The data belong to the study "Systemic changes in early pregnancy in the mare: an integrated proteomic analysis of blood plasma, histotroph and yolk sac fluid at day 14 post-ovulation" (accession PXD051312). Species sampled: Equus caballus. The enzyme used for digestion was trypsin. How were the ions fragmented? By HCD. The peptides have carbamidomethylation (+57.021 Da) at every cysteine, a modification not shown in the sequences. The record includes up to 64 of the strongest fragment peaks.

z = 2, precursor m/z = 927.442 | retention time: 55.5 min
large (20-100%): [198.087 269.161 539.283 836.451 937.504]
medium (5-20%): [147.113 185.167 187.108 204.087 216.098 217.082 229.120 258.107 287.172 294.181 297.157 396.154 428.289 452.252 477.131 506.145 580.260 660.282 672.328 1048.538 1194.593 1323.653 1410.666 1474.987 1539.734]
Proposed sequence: AGSVESEEQTPSISGTFK - secure, 99%
PTMs: none | Elemental formula: C78H124N20O32 | Backbone bonds with an ion: 11 of 17 | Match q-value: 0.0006 | Protein: protein-glutamine gamma-glutamyltransferase (TGM3, F6YMM5) | Location: 472-489 | Organism: Equus caballus
Identified fragments: 147.113 = y1, 187.108 = int(SV), 198.087 = b3-H2O, 216.098 = b3, 217.082 = int(ES), 229.120 = int(VE), 258.107 = int(EQ), 294.181 = y2, 297.157 = b4-H2O, 452.252 = y4, 539.283 = y5, 660.282 = b7, 836.451 = y8, 937.504 = y9, 1048.538 = y10-NH3, 1194.593 = y11, 1323.653 = y12, 1410.666 = y13, 1539.734 = y14